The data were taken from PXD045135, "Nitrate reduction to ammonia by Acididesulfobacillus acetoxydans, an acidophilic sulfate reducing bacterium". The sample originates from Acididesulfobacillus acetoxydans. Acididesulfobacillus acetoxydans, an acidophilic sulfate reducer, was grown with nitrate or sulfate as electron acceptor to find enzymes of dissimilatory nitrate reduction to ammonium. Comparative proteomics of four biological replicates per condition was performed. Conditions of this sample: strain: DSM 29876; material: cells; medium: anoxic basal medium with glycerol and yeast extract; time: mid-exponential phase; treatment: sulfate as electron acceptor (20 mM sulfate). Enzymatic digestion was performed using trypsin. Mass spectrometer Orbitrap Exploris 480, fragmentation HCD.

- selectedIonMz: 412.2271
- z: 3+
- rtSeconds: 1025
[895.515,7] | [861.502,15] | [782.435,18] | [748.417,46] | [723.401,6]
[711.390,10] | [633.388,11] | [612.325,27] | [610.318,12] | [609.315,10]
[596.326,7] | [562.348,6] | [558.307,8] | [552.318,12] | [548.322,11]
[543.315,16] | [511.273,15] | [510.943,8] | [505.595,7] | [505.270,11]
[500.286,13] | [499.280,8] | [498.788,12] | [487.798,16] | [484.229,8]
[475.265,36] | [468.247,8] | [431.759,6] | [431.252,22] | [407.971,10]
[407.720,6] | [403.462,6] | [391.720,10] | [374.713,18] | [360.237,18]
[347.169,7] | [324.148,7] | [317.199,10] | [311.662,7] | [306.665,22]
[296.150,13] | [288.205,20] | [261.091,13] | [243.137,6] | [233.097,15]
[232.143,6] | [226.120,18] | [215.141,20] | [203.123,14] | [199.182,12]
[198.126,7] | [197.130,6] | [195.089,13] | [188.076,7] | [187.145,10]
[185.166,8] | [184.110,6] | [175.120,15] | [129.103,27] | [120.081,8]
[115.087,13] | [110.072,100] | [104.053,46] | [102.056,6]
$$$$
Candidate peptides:
1) MELIDAMKKR (99%)
Theoretical neutral mass: 1233.6573 Da | Precursor error: +1.7 ppm | Explained intensity: 29% | Bond coverage: 7 of 9 | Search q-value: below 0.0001 | Measured neutral mass: 1233.659 Da
Assigned peaks:
m/z 175.12: y_1
m/z 562.35: y_4
m/z 633.39: y_5
m/z 317.20: y_5++
m/z 748.42: y_6
m/z 374.71: y_6++
m/z 861.50: y_7
m/z 431.25: y_7++
m/z 487.80: y_8++
m/z 552.32: y_9++
m/z 261.09: b_2
m/z 543.32: y_9-H2O++
m/z 233.10: a_2
m/z 102.06: imm E
m/z 104.05: imm M